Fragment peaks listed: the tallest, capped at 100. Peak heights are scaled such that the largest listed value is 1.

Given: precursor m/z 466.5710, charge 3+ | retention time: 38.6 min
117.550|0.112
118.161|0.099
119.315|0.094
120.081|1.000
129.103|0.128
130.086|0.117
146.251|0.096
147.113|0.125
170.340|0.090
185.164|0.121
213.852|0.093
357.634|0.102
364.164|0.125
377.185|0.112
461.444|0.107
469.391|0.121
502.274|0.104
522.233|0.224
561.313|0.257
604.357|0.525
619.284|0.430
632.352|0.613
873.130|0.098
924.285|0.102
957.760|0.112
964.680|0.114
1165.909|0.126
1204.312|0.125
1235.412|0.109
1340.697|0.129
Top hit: RYVAAAFPSAC(cam)GK
Est. probability: 99%
Not ruled out: none found
PTMs: carbamidomethylation on C11; Calculated mass: 1396.6922 Da; Precursor mass error: -0.7 ppm; From protein: phosphoenolpyruvate carboxykinase (GTP) (LOC115570473, A0A671VR66); Protein positions: 292-304; Protein's organism: Sparus aurata; Neutral mass: 1396.691 Da
Identified fragments: 147.11 -> y1, 364.16 -> y3, 522.23 -> y5, 619.28 -> y6, 561.31 -> b5, 632.35 -> b6, 129.10 -> y1-H2O, 130.09 -> y1-NH3, 604.36 -> a6, 120.08 -> imm(F)

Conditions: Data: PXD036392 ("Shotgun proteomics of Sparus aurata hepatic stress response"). The analysed material came from Sparus aurata. Recorded for this sample: material: liver; trial: net handling; time: 45 days. Peptides were generated by digestion with trypsin. Instrument used: Q Exactive.